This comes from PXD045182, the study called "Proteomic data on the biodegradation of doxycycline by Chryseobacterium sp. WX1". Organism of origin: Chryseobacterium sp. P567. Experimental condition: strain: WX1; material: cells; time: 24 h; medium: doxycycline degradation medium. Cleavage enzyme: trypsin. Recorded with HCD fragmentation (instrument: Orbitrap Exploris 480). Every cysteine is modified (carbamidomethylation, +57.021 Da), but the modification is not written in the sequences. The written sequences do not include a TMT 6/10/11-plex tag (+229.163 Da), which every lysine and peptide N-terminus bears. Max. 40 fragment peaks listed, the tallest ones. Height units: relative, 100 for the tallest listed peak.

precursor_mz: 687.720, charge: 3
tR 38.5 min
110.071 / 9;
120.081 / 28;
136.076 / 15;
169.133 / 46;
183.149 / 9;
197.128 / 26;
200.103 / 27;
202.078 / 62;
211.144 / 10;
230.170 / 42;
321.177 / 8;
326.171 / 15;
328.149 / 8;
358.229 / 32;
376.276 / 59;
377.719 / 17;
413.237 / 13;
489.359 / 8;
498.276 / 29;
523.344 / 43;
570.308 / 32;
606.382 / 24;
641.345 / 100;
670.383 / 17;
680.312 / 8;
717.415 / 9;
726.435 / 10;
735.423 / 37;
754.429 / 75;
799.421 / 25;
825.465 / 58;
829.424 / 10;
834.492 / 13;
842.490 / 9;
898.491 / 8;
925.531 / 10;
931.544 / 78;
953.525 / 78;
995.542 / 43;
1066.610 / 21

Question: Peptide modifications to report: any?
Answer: Yes, this peptide carries oxidation on M12.

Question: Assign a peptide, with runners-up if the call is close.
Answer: QPDAIAQLPVEM(ox)FK
Confidence: 99%

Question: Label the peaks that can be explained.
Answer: 120.081 is immonium F, 169.133 is int. PV-CO, 183.149 is int. LP-CO, 197.128 is int. PV, 200.103 is int. AQ, 211.144 is int. LP, 230.170 is cleaved tag, 326.171 is int. PVE, 358.229 is b1, 376.276 is y1, 498.276 is y6++, 523.344 is y2, 570.308 is b3, 606.382 is y3-CH4SO, 641.345 is b4, 670.383 is y3, 726.435 is a5, 735.423 is y4-CH4SO, 754.429 is b5, 799.421 is y4, 825.465 is b6, 834.492 is y5-CH4SO, 898.491 is y5, 925.531 is a7, 931.544 is y6-CH4SO, 953.525 is b7, 995.542 is y6, 1066.610 is b8

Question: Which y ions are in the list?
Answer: y1, y2, y3, y4, y5 and y6.